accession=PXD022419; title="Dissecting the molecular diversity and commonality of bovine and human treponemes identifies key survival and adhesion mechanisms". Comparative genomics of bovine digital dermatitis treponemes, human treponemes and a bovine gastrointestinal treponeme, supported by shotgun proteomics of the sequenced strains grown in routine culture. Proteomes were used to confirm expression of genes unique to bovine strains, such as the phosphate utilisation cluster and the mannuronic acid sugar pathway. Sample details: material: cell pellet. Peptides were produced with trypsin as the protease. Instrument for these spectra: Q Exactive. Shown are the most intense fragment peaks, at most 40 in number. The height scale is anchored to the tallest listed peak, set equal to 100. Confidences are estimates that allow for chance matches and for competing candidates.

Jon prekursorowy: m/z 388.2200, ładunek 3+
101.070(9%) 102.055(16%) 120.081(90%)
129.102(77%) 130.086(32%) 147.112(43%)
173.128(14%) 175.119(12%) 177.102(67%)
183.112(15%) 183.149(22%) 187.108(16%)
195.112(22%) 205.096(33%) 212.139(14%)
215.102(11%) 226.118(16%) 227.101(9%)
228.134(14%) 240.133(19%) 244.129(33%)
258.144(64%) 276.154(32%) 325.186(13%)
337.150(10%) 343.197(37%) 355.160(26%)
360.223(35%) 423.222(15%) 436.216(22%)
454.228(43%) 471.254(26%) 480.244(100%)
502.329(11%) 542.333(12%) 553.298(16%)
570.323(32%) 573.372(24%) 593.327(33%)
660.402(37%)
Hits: {"KDVQVLGFEK": "99%"}
Modifications: none
Molecular formula: C53H87N13O16
Precursor error: -1.0 ppm
Explained intensity: 75%
Protein: Nucleotide sugar dehydrogenase (HMPREF9195_00266, A0AA87NT00)
Position in protein: 37-46
Residues whose order the peaks leave open: K1-D2
Peak identities:
101.070	immonium Q
102.055	immonium E
120.081	immonium F
129.102	y1-H2O
130.086	y1-NH3
147.112	y1
177.102	int(GF-CO)
187.108	int(DV-CO)
205.096	int(GF)
215.102	int(DV)
226.118	b2-H2O
227.101	b2-NH3
228.134	int(VQ)
244.129	b2
258.144	y2-H2O
276.154	y2
325.186	b3-H2O
343.197	b3
423.222	y3
454.228	b4-NH3
471.254	b4
480.244	y4
553.298	b5-NH3
570.323	b5
593.327	y5